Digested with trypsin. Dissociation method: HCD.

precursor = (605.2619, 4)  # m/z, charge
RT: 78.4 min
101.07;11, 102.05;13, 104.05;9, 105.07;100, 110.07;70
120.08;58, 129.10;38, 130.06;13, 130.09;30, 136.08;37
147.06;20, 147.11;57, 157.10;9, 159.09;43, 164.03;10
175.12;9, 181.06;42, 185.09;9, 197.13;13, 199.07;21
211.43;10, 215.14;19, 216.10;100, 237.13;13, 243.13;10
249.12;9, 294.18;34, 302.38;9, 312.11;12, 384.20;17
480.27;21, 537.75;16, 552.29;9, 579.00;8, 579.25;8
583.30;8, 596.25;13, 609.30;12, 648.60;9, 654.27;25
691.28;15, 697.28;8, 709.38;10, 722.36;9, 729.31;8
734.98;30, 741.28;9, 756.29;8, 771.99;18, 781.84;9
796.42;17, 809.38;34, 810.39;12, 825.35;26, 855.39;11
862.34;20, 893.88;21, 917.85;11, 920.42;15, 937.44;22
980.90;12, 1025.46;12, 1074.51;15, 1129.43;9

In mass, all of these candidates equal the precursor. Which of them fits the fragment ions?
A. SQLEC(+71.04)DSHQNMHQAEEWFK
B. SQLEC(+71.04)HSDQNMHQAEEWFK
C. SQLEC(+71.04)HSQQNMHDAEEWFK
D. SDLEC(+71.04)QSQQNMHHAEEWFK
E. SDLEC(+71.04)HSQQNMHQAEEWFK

B, namely SQLEC(+71.04)HSDQNMHQAEEWFK.

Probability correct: 85%
Interpreted peaks: 101.07 [immonium Q]; 102.05 [immonium E]; 104.05 [immonium M]; 110.07 [immonium H]; 120.08 [immonium F]; 129.10 [y1-H2O]; 130.09 [y1-NH3]; 147.11 [y1]; 159.09 [immonium W]; 199.07 [b2-NH3]; 215.14 [internal LE-CO]; 216.10 [b2]; 243.13 [internal LE]; 294.18 [y2]; 312.11 [internal C(+71.04)H]; 480.27 [y3]; 537.75 [y8^2]; 596.25 [y14^3]; 609.30 [y4]; 654.27 [y15^3]; 697.28 [y16^3]; 734.98 [y17^3]; 741.28 [b12^2]; 781.84 [y12^2]; 809.38 [y6]; 810.39 [y6 isotope]; 825.35 [y13^2]; 893.88 [y14^2]; 920.42 [y7-NH3]; 937.44 [y7]; 980.90 [y15^2]; 1074.51 [y8]